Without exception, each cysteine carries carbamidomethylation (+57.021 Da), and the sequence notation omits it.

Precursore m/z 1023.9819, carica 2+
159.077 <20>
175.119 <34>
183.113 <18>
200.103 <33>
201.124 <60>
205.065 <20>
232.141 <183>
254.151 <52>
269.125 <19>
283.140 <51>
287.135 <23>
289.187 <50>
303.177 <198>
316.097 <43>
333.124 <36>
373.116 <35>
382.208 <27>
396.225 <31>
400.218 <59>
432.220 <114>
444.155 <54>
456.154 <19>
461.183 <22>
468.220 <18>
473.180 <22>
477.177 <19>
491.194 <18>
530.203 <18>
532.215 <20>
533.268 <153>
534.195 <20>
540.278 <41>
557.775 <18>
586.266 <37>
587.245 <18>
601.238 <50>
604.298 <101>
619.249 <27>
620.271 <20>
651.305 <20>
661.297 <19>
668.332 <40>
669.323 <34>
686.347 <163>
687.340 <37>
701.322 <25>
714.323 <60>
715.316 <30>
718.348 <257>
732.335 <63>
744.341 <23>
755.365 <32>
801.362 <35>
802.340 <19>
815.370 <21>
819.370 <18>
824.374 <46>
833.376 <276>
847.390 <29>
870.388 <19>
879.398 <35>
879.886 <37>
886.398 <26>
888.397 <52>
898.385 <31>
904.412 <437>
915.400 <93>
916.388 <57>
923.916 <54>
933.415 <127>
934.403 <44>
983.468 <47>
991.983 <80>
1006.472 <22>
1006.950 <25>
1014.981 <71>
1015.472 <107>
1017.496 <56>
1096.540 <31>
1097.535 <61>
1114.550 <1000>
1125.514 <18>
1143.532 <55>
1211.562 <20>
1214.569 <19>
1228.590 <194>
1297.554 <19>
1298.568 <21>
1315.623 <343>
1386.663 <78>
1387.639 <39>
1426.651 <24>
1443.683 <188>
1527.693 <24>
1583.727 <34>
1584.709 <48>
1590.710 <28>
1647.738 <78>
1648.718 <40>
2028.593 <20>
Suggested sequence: LSAQGM(+15.99)GASNPIADNATEAGR
Certainty: 0.99
Modified residues: oxidation on M6
Monoisotopic mass: 2045.9436 Da
Mass error: +2.7 ppm
Bond coverage: 18 of 20
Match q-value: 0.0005
Protein: YMGG-like Gly-zipper family protein (C7S16_2540, A0AAW9CZ08)
Organism: Burkholderia thailandensis
Matched peaks:
mz,ion
159.077,int(SA)
175.119,y1
183.113,b2-H2O
200.103,int(AQ)
201.124,b2
205.065,int(GM(+15.99))
232.141,y2
254.151,b3-H2O
269.125,int(SAQ-H2O)
287.135,int(SAQ)
303.177,y3
333.124,int(QGM(+15.99))
382.208,b4-H2O
396.225,int(NPIA)
400.218,b4
432.220,y4
533.268,y5
540.278,b6-CH4SO
557.775,y11^2
586.266,b6-H2O
587.245,b6-NH3
661.297,b7
668.332,b8-CH4SO
701.322,y7-NH3
714.323,b8-H2O
718.348,y7
732.335,b8
755.365,b9-CH4SO
801.362,b9-H2O
802.340,b9-NH3
815.370,y8-H2O
819.370,b9
824.374,y17^2
833.376,y8
879.398,y18-H2O^2
879.886,y18-NH3^2
886.398,y9-H2O
888.397,y18^2
904.412,y9
915.400,b10-H2O
916.388,b10-NH3
923.916,y19^2
933.415,b10
991.983,p-CH4SO^2
1014.981,p-H2O^2
1015.472,p-NH3^2
1017.496,y10
1096.540,y11-H2O
1114.550,y11
1211.562,y12-NH3
1228.590,y12
1315.623,y13
1386.663,y14
1443.683,y15
1590.710,y16
1647.738,y17

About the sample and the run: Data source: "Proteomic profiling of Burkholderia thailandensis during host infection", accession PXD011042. The study's record names Homo sapiens and Burkholderia thailandensis. Sample conditions: extract: total lysate (input); fraction: gel band 9. The sample was digested using trypsin. Source instrument: Q Exactive.